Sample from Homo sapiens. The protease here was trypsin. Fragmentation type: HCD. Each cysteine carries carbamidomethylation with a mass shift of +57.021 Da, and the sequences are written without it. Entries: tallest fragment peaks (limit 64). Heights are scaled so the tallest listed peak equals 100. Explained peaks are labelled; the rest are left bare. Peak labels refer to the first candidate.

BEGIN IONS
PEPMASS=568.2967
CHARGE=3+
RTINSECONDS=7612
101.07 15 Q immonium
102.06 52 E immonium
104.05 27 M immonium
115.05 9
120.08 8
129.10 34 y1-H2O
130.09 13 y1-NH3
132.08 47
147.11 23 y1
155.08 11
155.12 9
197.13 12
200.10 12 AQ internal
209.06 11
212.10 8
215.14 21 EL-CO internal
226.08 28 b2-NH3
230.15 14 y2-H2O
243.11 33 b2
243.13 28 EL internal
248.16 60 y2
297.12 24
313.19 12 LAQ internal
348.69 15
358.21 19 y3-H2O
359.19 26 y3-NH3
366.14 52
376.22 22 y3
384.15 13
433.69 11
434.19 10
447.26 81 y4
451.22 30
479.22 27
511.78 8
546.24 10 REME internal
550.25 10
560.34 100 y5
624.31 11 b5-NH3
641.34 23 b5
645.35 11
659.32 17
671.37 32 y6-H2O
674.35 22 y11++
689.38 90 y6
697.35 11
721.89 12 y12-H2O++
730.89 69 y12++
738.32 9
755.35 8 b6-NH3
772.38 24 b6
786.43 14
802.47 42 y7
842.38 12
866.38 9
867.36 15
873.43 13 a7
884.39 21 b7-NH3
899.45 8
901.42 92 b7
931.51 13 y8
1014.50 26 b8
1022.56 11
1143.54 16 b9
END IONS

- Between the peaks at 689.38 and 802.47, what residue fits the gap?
  The interval measures 113.09 and matches leucine or isoleucine (L/I), residue mass 113.08.

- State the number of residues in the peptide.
  A total of 14 residues.

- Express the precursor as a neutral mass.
  Using (m/z − 1.00728) × 3, the mass is 1701.868 Da.

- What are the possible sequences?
  NQLREMELELAQTK (99%)